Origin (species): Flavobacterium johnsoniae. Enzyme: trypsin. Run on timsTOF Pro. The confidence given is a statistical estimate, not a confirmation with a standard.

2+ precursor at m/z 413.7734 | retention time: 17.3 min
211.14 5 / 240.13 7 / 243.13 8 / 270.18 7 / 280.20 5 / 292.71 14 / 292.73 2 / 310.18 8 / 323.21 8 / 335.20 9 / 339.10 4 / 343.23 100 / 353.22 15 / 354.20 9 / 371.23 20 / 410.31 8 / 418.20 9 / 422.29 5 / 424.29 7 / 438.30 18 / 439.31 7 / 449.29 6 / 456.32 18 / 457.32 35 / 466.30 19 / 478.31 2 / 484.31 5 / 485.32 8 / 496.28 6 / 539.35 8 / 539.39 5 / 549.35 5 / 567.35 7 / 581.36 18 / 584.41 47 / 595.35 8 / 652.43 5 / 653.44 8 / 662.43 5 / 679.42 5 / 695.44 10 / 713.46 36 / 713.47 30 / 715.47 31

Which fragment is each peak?
343.23 is y3+, 584.41 is y5+, 713.46 is y6+, 371.23 is b3+, 466.30 is b4-H2O+, 456.32 is y4+, 581.36 is b5+, 353.22 is b3-H2O+, 292.71 is y5++, 695.44 is y6-H2O+, 354.20 is b3-NH3+, 243.13 is b2+, 662.43 is b6-H2O+, 484.31 is b4+

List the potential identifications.
IEKLPVK (confidence 90%); alternatively LEKIPVK (confidence 10%)

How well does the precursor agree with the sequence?
Theory gives m/z 413.7735; the error is then -0.2 ppm.

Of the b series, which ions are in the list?
b2, b3, b4 and b5.

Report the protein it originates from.
Outer membrane cobalamin receptor protein (SAMN05444388_10111, A0A1M5FM86), residues 641 to 647 (shared; other genes: 2).